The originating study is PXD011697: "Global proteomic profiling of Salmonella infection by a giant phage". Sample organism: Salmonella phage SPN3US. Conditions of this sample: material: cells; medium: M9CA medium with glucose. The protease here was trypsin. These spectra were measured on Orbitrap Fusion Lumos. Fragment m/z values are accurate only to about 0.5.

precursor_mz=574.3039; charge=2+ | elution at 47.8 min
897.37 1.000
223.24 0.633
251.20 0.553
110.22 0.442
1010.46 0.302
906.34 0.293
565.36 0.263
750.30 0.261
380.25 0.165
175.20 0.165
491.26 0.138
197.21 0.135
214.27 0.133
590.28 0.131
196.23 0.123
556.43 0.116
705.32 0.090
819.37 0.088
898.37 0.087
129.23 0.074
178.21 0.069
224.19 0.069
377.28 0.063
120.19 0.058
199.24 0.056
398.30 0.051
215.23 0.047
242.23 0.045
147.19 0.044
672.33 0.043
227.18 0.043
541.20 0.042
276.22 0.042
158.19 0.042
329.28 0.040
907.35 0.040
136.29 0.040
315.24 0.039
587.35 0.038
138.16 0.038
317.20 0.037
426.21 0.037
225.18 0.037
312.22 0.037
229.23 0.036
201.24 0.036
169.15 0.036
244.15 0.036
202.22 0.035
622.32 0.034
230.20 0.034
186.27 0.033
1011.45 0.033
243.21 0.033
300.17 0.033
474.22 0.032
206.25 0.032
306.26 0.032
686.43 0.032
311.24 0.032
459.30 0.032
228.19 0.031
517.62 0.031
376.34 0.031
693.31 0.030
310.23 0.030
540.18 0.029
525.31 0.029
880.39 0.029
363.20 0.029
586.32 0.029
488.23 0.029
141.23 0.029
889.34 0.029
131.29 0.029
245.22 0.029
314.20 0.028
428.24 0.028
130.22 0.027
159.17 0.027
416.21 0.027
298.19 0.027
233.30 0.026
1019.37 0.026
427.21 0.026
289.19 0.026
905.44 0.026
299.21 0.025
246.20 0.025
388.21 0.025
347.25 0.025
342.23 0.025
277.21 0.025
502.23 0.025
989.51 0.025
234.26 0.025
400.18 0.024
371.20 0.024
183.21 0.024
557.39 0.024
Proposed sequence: HLFGATQFAR
ID confidence: very strong, 99%
Modified residues: none | Theoretical neutral mass: 1146.5934 Da | Explained intensity: 45% | Bonds covered: 6 of 9 | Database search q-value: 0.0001 | Precursor neutral mass: 1146.593 Da | Order not shown by the fragments: T6-A9
Assignments: 897.37 (y(8)); 223.24 (a(2)); 251.20 (b(2)); 1010.46 (y(9)); 565.36 (precursor-H2O²⁺); 750.30 (y(7)); 380.25 (b(3)-H2O); 175.20 (y(1)); 898.37 (y(8)+i); 622.32 (y(5)); 1011.45 (y(9)+i); 693.31 (y(6)); 880.39 (y(8)-NH3)